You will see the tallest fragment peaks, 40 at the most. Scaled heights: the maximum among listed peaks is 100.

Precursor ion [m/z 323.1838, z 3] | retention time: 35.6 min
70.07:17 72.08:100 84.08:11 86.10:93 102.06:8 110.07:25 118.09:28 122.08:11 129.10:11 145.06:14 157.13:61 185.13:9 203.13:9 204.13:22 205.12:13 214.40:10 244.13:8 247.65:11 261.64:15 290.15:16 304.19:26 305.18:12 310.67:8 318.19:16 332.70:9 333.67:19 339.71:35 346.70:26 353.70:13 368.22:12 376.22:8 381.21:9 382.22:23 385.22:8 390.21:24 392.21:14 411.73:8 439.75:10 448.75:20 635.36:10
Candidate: ALDRIHGSV
Match confidence: 0.90
Alternative assignments: LDRIHGSVA, probability 0.05
More than one peptide fits the precursor and some of the fragments.
Chemical formula: C41H70N14O13
Monoisotopic mass: 966.5247 Da
Intensity explained: 55%
Bond coverage: 5 of 8
Species: Homo sapiens
Measured neutral mass: 966.530 Da
Stretches of unproven order: D3-H6
Assigned peaks (top candidate):
m/z 72.08: imm. V
m/z 86.10: imm. L/I
m/z 110.07: imm. H
m/z 118.09: y1
m/z 145.06: int. GS
m/z 157.13: a2
m/z 185.13: b2
m/z 205.12: y2
m/z 244.13: y3-H2O
m/z 353.70: b6++
m/z 382.22: b7++
m/z 385.22: int. LDR
m/z 392.21: y7++
m/z 439.75: y8-H2O++
m/z 448.75: y8++

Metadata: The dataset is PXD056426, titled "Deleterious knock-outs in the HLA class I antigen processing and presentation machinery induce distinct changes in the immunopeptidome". Source organism: Homo sapiens. Sample details: strain: HAP1; material: cultured cells; extract: HLA class I immunopeptides (W6/32 immunoprecipitation). Digestion: none; peptides measured without protease treatment. Instrument used: Q Exactive HF. Fragmentation used: HCD.